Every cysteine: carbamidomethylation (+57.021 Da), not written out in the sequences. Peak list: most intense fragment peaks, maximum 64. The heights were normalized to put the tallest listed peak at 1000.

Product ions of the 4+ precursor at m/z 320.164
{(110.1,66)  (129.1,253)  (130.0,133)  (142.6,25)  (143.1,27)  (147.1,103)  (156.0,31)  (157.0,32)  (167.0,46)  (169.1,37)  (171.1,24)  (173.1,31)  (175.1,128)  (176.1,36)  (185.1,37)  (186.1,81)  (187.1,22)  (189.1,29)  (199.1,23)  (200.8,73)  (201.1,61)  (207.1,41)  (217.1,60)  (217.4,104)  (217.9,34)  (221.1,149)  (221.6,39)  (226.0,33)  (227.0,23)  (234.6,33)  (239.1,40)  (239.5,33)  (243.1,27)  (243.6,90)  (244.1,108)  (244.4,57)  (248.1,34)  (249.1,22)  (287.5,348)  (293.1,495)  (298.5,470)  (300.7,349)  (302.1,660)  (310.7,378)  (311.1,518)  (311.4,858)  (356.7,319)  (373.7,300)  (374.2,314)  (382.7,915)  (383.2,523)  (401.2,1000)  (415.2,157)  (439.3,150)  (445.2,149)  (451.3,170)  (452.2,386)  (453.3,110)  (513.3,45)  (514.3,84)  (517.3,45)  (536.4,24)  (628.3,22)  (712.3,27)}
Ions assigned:
147.1 → y1 +K
513.3 → y5
382.7 → y7++ +NH
439.3 → y8++ +L
401.2 → b3 +RED
514.3 → b4 +L
628.3 → b5 +N
373.7 → y7-H2O++
129.1 → a1 or y1-H2O
110.1 → imm H
Call: REDLNHTGAHK, almost certain
Mods: none
Backbone bonds with an ion: 5 of 10
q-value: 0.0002
Source protein: Tryptophan synthase beta chain (trpB, A0A1E7YR47)
Organism: Acidithiobacillus caldus

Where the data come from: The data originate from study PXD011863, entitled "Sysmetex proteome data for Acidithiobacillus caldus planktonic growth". The sample originates from Acidithiobacillus caldus. Part of a biomining project studying planktonic and mineral-attached (biofilm) cells of acidophilic bacteria during chalcopyrite bioleaching, alone or in combinations and inoculation orders. This dataset holds proteomes of planktonic Acidithiobacillus caldus cells. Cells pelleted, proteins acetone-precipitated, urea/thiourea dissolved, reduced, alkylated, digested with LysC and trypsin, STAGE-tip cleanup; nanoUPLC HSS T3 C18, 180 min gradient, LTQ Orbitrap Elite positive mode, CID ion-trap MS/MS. Sample details: material: planktonic cells. Protease for the digest: trypsin. What were the spectra measured on? LTQ Orbitrap Elite. Fragment m/z values are accurate only to about 0.5.